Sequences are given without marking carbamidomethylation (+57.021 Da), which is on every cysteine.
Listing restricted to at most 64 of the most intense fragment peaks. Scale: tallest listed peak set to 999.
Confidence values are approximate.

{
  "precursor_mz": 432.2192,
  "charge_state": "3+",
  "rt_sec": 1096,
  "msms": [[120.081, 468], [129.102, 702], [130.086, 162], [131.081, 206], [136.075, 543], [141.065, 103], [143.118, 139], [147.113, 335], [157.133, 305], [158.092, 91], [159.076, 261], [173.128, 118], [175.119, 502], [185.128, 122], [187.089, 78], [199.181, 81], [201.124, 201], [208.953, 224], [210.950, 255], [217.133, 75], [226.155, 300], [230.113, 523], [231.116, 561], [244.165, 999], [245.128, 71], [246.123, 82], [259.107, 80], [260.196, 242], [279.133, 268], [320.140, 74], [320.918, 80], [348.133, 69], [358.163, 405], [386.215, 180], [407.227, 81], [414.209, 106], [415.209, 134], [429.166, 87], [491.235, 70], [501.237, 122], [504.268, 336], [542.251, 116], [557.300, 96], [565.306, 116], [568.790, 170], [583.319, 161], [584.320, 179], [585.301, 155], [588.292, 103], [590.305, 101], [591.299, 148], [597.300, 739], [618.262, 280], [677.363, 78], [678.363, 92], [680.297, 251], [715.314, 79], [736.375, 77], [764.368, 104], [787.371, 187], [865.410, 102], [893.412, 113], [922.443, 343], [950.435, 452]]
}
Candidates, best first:
1. TGEIREW(ox)YPK - medium
Observed mass: 1293.636 Da
Annotated peaks: 244.17 y2, 597.30 y9++, 129.10 y1-H2O, 136.08 immonium Y, 504.27 y7++, 147.11 y1, 226.16 y2-H2O, 159.08 b2, 131.08 a2, 568.79 y8++, 130.09 y1-NH3, 588.29 y9-H2O++, 141.07 b2-H2O, 557.30 b5, 407.23 y3

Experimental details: Species of origin: Arabidopsis thaliana. The sample: strain: Col-0; genotype: wild type; material: thylakoid stroma lamellae fraction. Protease for the digest: trypsin. The fragmentation method was HCD, and the measurements were made on Q Exactive.